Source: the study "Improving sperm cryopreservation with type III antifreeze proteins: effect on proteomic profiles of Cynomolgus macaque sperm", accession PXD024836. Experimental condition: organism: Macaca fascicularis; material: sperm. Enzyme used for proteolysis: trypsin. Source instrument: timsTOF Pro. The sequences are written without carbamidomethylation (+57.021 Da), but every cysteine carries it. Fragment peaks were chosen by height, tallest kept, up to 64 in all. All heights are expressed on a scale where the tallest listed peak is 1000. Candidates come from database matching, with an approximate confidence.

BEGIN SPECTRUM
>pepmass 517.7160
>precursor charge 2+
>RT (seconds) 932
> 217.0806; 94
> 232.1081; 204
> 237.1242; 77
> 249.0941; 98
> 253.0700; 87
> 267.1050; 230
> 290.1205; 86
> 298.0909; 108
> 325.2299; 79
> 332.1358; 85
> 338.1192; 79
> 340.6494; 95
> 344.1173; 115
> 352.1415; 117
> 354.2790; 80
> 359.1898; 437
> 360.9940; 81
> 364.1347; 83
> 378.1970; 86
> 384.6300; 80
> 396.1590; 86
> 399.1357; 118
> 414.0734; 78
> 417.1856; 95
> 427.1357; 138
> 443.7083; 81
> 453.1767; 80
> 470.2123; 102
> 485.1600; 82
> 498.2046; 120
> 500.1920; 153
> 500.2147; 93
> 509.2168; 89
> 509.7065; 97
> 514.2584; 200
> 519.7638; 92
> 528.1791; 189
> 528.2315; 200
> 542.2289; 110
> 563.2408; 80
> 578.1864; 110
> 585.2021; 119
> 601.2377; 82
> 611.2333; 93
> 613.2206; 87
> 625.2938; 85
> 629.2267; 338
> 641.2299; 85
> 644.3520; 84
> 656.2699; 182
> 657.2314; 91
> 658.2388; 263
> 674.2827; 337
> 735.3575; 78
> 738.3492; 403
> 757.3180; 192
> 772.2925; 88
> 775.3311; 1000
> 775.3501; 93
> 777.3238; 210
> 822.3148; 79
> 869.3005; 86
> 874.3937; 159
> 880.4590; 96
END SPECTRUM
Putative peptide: CVTCHETK
Confidence in the match: secure
Modifications: only the fixed ones; Formula: C40H67N13O15S2; Calculated monoisotopic mass: 1033.4321 Da; Error: -14.2 ppm; Cleavages seen: 5 of 7; Order not fixed by the main ion series: E6-K8
Annotation: a2 = 232.1081 | y3-H2O = 359.1898 | int CHE = 427.1357 | int VTCH = 498.2046 | prec-NH3²⁺ = 509.2168 | y4 = 514.2584 | int TCHE = 528.1791 | y5-H2O = 656.2699 | b5 = 658.2388 | y5 = 674.2827 | y6-H2O = 757.3180 | y6 = 775.3311 | y7 = 874.3937